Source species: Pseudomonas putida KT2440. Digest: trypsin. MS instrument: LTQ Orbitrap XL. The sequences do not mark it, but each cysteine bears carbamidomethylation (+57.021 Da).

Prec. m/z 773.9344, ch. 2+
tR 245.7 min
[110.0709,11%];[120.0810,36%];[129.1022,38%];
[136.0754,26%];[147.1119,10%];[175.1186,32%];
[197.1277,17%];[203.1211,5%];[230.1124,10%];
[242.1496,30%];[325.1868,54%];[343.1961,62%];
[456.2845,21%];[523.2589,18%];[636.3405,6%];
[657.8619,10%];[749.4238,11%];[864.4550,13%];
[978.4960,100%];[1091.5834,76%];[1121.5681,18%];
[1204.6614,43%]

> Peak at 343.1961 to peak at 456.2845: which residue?
Peak-to-peak difference 113.0884; matches leucine or isoleucine (L/I), residue mass 113.0841.

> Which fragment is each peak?
175.1186 y1 +R, 523.2589 y4 +NFS, 636.3405 y5 +L, 749.4238 y6 +L, 864.4550 y7 +D, 978.4960 y8 +N, 1091.5834 y9 +I, 1204.6614 y10 +L, 343.1961 b3 +LTQ, 456.2845 b4 +L, 657.8619 y11-H2O^2, 197.1277 b2-H2O, 325.1868 b3-H2O, 230.1124 int. TQ, 242.1496 int. QL, 120.0810 imm. F

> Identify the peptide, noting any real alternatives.
LTQLINDLLNFSR
Confidence: confident, 99%

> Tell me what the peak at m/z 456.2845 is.
Peak at m/z 456.2845, assigned b4: the first 4 residues (LTQL), charge 1+.

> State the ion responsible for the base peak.
The peak at m/z 978.4960 is assigned to y8, which represents the last 8 residues (NDLLNFSR), charge 1+.

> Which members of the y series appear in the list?
y1, y4, y5, y6, y7, y8, y9 and y10.

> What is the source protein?
histidine kinase (kinB, Q88RJ7), residues 425 to 437.